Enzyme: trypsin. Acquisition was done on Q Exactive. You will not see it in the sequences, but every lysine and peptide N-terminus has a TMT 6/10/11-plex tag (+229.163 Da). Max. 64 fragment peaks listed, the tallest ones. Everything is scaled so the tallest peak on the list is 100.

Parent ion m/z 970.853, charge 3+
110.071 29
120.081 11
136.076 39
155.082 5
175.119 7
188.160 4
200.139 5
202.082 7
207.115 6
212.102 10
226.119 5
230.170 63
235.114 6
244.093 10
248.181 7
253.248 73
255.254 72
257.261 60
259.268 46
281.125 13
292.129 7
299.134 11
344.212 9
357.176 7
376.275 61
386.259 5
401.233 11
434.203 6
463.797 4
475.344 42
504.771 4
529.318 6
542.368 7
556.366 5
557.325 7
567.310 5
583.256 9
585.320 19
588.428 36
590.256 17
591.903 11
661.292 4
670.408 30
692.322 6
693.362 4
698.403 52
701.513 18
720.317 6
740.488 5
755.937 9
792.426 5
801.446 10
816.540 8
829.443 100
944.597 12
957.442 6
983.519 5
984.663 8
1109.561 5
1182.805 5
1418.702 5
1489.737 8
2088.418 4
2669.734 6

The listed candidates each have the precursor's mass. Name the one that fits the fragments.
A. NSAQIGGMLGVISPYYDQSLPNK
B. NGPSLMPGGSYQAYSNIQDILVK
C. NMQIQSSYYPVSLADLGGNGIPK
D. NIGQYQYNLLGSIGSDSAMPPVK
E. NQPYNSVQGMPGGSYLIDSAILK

It's B: NGPSLMPGGSYQAYSNIQDILVK. The number of matched b and y ions is 2 for A, 14 for B, 2 for C, 3 for D and 2 for E.

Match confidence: 99%
Annotation: 376.28: y1 | 475.34: y2 | 588.43: y3 | 701.51: y4 | 816.54: y5 | 944.60: y6 | 344.21: b1 | 401.23: b2 | 585.32: b4 | 698.40: b5 | 829.44: b6 | 983.52: b8 | 1418.70: b12 | 1489.74: b13 | 463.80: y6-H2O++ | 567.31: b4-H2O | 1109.56: b10-H2O | 557.33: a4 | 670.41: a5 | 801.45: a6 | 155.08: GP internal | 202.08: SN internal | 212.10: PGG internal | 244.09: QD internal | 292.13: YQ internal | 299.13: PGGS internal | 357.18: IQD internal | 590.26: PGGSYQ internal | 136.08: imm(Y) | 230.17: whole tag